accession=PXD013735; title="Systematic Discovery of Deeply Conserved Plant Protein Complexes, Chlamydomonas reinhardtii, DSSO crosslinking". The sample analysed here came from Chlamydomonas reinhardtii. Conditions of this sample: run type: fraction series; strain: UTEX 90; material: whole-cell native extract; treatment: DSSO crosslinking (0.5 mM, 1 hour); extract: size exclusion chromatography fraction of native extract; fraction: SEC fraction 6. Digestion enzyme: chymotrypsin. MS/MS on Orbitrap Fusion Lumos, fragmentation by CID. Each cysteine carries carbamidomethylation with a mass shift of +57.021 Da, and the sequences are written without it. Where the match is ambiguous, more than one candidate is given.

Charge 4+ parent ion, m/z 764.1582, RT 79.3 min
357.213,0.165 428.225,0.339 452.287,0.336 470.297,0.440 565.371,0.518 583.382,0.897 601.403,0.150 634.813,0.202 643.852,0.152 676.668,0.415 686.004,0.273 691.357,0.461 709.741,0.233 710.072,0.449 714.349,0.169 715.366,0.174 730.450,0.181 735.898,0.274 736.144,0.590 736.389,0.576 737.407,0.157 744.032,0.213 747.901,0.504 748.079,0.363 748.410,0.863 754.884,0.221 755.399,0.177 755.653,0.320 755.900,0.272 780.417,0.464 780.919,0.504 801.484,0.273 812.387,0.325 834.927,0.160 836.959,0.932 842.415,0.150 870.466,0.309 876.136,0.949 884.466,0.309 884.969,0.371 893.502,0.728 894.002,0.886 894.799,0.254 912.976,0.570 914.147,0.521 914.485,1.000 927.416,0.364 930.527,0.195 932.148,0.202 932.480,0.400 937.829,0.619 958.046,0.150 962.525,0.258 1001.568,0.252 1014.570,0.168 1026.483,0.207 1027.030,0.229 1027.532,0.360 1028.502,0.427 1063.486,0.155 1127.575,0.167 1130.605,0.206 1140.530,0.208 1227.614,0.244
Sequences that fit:
#1 GGKANPTADDVNKILSSVGVEAEAEKVNKL	almost certain, 99%
Modified residues: none
Formula: C130H221N37O47
Monoisotopic mass: 3052.6041 Da
Mass error: -0.1 ppm
Bonds covered: 20 of 29
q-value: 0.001
Protein: Uncharacterized protein (CHLRE_02g143050v5, A8J0R4)
Location: 13-42
Protein's organism: Chlamydomonas reinhardtii
What each peak is: y26+++ M+1 = 914.485, y25+++ = 876.136, y16++ = 836.959, y17++ M+1 = 894.002, y21+++ M+1 = 748.410, y17++ = 893.502, y27+++ = 937.829, b19++ = 912.976, y26+++ = 914.147, b15++ = 747.901, y15++ M+1 = 780.919, y15++ = 780.417, b14++ = 691.357, y20+++ M+1 = 710.072, b28+++ M+1 = 932.480, b18++ M+1 = 884.969, b10 = 927.416, y21+++ = 748.079, b21++ M+1 = 1027.532, b5 = 428.225, b9 = 812.387, b18++ = 884.466, y7 = 801.484, y9 = 1001.568, y20+++ = 709.741, b21++ = 1027.030, b12 = 1140.530, b11 = 1026.483, y10 = 1130.605, b13++ = 634.813, b28+++ = 932.148, y8 = 930.527, y6 = 730.450, y19++ = 1014.570, y3-NH3 = 357.213, b17++ = 834.927, y12++ = 643.852, y5 = 601.403